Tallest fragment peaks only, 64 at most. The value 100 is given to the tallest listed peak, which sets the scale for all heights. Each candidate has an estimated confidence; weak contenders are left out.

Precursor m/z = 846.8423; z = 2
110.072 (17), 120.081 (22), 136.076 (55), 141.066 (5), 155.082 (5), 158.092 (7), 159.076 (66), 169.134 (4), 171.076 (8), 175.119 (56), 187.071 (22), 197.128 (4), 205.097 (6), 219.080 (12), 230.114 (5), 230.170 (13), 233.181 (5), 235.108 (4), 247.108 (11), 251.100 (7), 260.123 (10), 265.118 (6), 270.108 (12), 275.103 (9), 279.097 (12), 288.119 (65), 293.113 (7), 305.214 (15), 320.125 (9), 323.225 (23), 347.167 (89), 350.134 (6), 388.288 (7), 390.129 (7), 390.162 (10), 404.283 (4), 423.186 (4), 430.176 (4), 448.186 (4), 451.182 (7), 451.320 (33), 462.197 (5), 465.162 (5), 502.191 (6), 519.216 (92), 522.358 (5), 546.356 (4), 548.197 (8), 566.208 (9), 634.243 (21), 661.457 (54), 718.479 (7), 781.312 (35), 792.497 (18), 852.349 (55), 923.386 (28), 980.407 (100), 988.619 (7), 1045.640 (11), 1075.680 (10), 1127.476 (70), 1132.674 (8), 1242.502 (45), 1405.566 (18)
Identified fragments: y1 +R at 175.119 | y3 +GD at 347.167 | y4 +D at 462.197 | y5 +G at 519.216 | y6 +D at 634.243 | y7 +F at 781.312 | y8 +A at 852.349 | y9 +A at 923.386 | y10 +G at 980.407 | y11 +F at 1127.476 | y12 +D at 1242.502 | y13 +Y at 1405.566 | b2 +TG at 159.076 | b3 +E at 288.119 | b4 +Y at 451.182 | b5 +D at 566.208 | y1-NH3 at 158.092 | y5-NH3 at 502.191 | b2-H2O at 141.066 | b3-H2O at 270.108 | b5-H2O at 548.197 | a3 at 260.123 | a4 at 423.186 | GE internal at 187.071 | FG internal at 205.097 | EY-CO internal at 265.118 | EY-H2O internal at 275.103 | YD internal at 279.097 | EY internal at 293.113 | DFG internal at 320.125 | GEY internal at 350.134 | GEYD internal at 465.162 | F immonium at 120.081 | Y immonium at 136.076
Putative IDs:
1. TGEYDFGAAFDGDGDR [99%]
Monoisotopic mass: 1691.6700 Da | Mass error: +0.1 ppm | Explained intensity: 75% | Backbone bonds with an ion: 13 of 15 | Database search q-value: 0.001 | Source protein: Phosphoglucomutase-1 (PGM1, A0A9F2PLB6) | Observed mass: 1691.670 Da

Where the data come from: The sample analysed here came from Python bivittatus. Sample details: material: heart ventricle tissue; mixed: pooled feeding timepoints (TMT multiplex). The sample was digested using trypsin. The mass spectrometer used for acquisition was Q Exactive HF-X. Charge deconvolution was applied to those fragments whose charge was readable.